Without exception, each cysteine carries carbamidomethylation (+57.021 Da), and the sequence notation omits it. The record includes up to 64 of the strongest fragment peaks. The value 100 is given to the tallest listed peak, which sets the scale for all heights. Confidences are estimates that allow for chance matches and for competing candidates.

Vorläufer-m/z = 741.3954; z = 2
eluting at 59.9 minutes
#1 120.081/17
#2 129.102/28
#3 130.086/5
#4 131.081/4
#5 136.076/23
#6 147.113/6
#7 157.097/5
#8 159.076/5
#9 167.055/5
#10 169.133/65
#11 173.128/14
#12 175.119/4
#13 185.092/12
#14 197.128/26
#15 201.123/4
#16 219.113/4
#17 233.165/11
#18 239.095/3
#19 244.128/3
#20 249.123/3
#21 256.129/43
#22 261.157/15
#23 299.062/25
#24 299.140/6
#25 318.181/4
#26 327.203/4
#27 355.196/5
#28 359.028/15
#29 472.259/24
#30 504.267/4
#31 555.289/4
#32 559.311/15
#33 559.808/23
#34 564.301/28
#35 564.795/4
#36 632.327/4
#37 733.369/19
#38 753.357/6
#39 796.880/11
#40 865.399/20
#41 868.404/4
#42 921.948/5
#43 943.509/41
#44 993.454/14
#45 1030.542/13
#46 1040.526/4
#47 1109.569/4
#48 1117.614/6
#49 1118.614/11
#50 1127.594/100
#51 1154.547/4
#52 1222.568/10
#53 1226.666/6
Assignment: SAPVPSPLTQDELK
Reliability: 0.99
Modified residues: none | Elemental formula: C65H108N16O23 | Theoretical neutral mass: 1480.7773 Da | Intensity explained: 60% | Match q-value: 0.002
Peak identities:
#1 120.081/17 [unknown]
#2 129.102/28 [y1-H2O]
#3 130.086/5 [y1-NH3]
#4 131.081/4 [a2]
#5 136.076/23 [unknown]
#6 147.113/6 [y1]
#7 157.097/5 [int PS-CO]
#8 159.076/5 [b2]
#9 167.055/5 [unknown]
#10 169.133/65 [int PV-CO]
#11 173.128/14 [unknown]
#12 175.119/4 [unknown]
#13 185.092/12 [int PS]
#14 197.128/26 [int PV]
#15 201.123/4 [unknown]
#16 219.113/4 [unknown]
#17 233.165/11 [unknown]
#18 239.095/3 [unknown]
#19 244.128/3 [unknown]
#20 249.123/3 [unknown]
#21 256.129/43 [b3]
#22 261.157/15 [unknown]
#23 299.062/25 [unknown]
#24 299.140/6 [unknown]
#25 318.181/4 [unknown]
#26 327.203/4 [a4]
#27 355.196/5 [b4]
#28 359.028/15 [unknown]
#29 472.259/24 [y8++]
#30 504.267/4 [y4]
#31 555.289/4 [unknown]
#32 559.311/15 [unknown]
#33 559.808/23 [unknown]
#34 564.301/28 [y10++]
#35 564.795/4 [unknown]
#36 632.327/4 [y5]
#37 733.369/19 [y6]
#38 753.357/6 [unknown]
#39 796.880/11 [unknown]
#40 865.399/20 [unknown]
#41 868.404/4 [unknown]
#42 921.948/5 [unknown]
#43 943.509/41 [y8]
#44 993.454/14 [unknown]
#45 1030.542/13 [y9]
#46 1040.526/4 [unknown]
#47 1109.569/4 [unknown]
#48 1117.614/6 [unknown]
#49 1118.614/11 [unknown]
#50 1127.594/100 [y10]
#51 1154.547/4 [unknown]
#52 1222.568/10 [unknown]
#53 1226.666/6 [y11]

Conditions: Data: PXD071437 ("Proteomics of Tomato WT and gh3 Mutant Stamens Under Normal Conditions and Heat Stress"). Organism of origin: Solanum lycopersicum. Conditions of this sample: strain: Micro-Tom; material: stamens from 10 mm floral buds. The proteins underwent trypsin digestion. Instrument for these spectra: Q Exactive.